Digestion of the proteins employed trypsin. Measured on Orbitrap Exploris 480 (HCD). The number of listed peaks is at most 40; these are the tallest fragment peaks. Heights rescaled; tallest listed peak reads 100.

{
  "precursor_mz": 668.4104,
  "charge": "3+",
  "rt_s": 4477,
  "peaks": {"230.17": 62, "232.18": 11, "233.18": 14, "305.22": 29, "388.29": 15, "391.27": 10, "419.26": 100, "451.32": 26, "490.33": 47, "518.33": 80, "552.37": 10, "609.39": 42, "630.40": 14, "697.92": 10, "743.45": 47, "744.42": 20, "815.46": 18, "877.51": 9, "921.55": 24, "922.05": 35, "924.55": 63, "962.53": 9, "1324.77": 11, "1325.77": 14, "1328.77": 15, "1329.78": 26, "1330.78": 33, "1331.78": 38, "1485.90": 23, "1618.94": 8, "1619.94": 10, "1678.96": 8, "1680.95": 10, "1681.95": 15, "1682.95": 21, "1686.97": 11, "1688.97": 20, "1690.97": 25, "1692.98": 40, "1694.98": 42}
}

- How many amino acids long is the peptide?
  10 amino acid residues.

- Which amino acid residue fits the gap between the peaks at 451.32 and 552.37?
  The residue mass of threonine (T) is 101.05, which matches the gap of 101.05.

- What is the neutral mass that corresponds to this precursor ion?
  2002.209 Da, calculated as (m/z − 1.00728) × 3.

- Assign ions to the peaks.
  [(451.32, "y1 +K(+304.21)"), (552.37, "y2 +T"), (609.39, "y3 +G"), (630.40, "y6++ +AFK(+304.21)"), (1485.90, "y8 +PE"), (743.45, "y8++"), (419.26, "b1 +(+304.21)-N"), (518.33, "b2 +V"), (744.42, "b4 +PE"), (815.46, "b5 +A"), (962.53, "b6 +F"), (697.92, "b7++ +K(+304.21)"), (391.27, "a1"), (490.33, "a2"), (877.51, "internal PEAFK(+304.21)"), (305.22, "intact tag")]

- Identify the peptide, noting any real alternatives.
  (+304.21)-NVPEAFK(+304.21)GTK(+304.21)
Estimated probability: 99%

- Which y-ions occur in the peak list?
  y1, y2, y3, y6 and y8.